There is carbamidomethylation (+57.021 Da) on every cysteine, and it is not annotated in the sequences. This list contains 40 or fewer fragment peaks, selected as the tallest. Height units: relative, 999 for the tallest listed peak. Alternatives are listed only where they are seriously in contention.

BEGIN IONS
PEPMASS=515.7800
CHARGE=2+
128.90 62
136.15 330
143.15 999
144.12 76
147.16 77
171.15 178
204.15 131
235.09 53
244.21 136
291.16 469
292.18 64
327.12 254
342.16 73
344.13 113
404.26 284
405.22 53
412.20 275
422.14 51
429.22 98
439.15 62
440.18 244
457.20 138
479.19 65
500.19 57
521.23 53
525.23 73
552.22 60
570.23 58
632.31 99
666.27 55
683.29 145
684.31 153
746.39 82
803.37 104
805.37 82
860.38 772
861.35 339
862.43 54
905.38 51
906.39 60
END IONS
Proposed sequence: GLGGNDLISGK
Conf.: very high
Modified residues: none; Chemical formula: C43H75N13O16; Calculated monoisotopic mass: 1029.5455 Da; Explained intensity: 54%; Cleavages seen: 8 of 10; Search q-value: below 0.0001; Organism: Trichodesmium erythraeum; Neutral mass: 1029.545 Da
Peak assignments: 143.15 is a2; 147.16 is y1; 171.15 is b2; 204.15 is y2; 291.16 is y3; 404.26 is y4; 405.22 is y4+i; 632.31 is y6; 746.39 is y7; 803.37 is y8; 860.38 is y9; 861.35 is y9+i

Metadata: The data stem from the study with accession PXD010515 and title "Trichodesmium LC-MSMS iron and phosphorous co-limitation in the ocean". In terms of species, the sample is from Trichodesmium erythraeum IMS101. Experimental condition: strain: IMS101. Digestion enzyme: trypsin. Measurements were performed with Orbitrap Fusion as the instrument. Fragment m/z values are accurate only to about 0.5.